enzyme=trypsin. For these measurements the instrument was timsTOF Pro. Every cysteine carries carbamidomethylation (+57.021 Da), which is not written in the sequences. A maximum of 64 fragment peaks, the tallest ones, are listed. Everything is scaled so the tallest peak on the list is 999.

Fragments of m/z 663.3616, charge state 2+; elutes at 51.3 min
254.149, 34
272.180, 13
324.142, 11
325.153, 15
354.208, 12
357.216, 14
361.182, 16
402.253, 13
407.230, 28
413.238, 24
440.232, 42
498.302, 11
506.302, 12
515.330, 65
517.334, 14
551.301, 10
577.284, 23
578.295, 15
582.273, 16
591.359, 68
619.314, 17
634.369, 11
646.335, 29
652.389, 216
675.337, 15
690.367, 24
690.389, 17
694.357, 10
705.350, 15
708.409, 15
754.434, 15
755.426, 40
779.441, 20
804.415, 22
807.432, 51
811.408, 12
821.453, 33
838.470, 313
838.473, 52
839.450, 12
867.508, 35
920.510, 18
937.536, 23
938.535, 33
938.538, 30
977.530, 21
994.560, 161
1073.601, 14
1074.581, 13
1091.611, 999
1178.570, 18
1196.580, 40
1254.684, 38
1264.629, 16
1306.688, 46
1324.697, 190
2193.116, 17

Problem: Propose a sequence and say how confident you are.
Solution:
* AYPGVWHLNLR - very strong

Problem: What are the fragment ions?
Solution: 254.149: internal PGV; 440.232: internal PGVW; 498.302: y4-NH3; 515.330: y4; 577.284: internal PGVWH; 652.389: y5; 838.470: y6; 920.510: y7-NH3; 937.536: y7; 977.530: y8-NH3; 994.560: y8; 1074.581: y9-NH3; 1091.611: y9; 1254.684: y10

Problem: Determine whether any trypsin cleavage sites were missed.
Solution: No site was missed.

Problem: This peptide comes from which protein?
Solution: UDP-glucose:glycoprotein glucosyltransferase (JYZ213_LOCUS11948, A0A814BBB8, Adineta steineri), residues 1207 to 1217; it is shared, with other genes numbering 6.